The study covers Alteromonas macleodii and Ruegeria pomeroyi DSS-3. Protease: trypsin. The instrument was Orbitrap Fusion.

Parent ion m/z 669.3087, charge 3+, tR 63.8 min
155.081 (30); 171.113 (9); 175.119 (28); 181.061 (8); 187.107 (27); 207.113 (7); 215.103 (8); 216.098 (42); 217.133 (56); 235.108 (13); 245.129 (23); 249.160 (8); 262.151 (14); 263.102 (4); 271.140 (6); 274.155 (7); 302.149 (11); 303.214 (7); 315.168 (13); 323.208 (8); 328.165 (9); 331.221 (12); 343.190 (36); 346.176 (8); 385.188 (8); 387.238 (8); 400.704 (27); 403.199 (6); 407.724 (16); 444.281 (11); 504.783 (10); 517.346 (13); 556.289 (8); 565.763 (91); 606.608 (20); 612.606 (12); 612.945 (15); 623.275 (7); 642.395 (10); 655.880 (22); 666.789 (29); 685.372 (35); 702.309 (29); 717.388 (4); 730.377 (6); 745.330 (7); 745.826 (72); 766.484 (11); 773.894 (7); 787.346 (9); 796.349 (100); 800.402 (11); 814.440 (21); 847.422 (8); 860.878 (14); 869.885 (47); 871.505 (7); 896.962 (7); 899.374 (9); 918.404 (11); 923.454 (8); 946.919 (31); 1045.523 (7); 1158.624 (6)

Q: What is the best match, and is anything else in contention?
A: IGPFTSASDGTGDDAGPERR
How sure: 0.99

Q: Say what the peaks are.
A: int. GP 155.081, b2 171.113, y1 175.119, int. GTG 216.098, int. PF-CO 217.133, int. PF 245.129, int. GPF 302.149, int. PFT-H2O 328.165, y2 331.221, y6++ 343.190, int. PFT 346.176, y7++ 400.704, int. GPFT 403.199, y11++ 565.763, y18+++ 612.606, y18+++ isotope 612.945, y12++ 623.275, y13++ 666.789, y6 685.372, y14++ 702.309, y15++ 745.826, y16-H2O++ 787.346, y16++ 796.349, y7 800.402, y17-H2O++ 860.878, y17++ 869.885, y18++ 918.404, y19++ 946.919